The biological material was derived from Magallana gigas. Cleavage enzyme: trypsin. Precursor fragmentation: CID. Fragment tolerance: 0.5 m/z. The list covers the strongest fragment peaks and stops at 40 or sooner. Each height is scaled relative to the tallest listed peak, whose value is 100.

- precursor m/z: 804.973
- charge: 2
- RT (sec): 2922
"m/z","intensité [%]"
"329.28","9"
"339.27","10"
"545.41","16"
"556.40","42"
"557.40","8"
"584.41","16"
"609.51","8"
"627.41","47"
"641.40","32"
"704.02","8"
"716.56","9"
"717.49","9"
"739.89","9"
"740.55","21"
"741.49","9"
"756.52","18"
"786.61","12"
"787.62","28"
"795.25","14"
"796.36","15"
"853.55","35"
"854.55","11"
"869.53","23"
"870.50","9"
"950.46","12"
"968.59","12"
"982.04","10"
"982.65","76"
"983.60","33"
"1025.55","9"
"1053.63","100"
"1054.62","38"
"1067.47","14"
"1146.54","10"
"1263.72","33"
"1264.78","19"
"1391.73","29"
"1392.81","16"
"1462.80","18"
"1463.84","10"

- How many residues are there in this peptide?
  It contains 14 residues.

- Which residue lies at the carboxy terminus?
  Lysine, written K.

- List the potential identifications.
  LREIEVIEAPIQAK
Certainty: 0.99

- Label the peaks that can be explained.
  556.40 y5, 627.41 y6, 756.52 y7, 869.53 y8, 968.59 y9, 641.40 b5, 740.55 b6, 853.55 b7, 982.65 b8, 1053.63 b9, 1263.72 b11, 1391.73 b12, 1462.80 b13, 329.28 y3-17, 609.51 y6-18, 557.40 y5+i, 741.49 b6+i, 854.55 b7+i, 870.50 y8+i, 983.60 b8+i, 1054.62 b9+i, 1264.78 b11+i, 1392.81 b12+i, 1463.84 b13+i